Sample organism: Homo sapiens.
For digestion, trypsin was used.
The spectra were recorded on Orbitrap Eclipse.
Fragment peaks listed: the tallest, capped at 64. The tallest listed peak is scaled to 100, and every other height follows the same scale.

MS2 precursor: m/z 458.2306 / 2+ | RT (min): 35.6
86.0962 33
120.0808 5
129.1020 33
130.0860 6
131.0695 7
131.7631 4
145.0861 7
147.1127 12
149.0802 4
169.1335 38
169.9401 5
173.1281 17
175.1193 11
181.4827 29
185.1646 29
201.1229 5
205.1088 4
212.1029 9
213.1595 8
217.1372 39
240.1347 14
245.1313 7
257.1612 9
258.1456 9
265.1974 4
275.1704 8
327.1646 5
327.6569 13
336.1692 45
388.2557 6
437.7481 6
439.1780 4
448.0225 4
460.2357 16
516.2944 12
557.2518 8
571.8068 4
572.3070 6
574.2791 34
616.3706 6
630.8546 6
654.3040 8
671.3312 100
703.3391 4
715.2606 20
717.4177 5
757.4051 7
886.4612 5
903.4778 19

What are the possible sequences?
LMPNGPMR 0.98

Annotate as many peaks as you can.
m/z 671.33: y_6
m/z 336.17: y_6^2
m/z 217.14: a_2
m/z 574.28: y_5
m/z 86.10: Imm-L/I
m/z 460.24: y_4
m/z 327.66: y_6-NH3^2
m/z 175.12: y_1
m/z 212.10: internal PN
m/z 557.25: y_5-NH3
m/z 654.30: y_6-NH3
m/z 245.13: b_2

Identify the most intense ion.
The identity of the m/z 671.3312 peak is y_6: the last 6 residues (PNGPMR), charge 1+.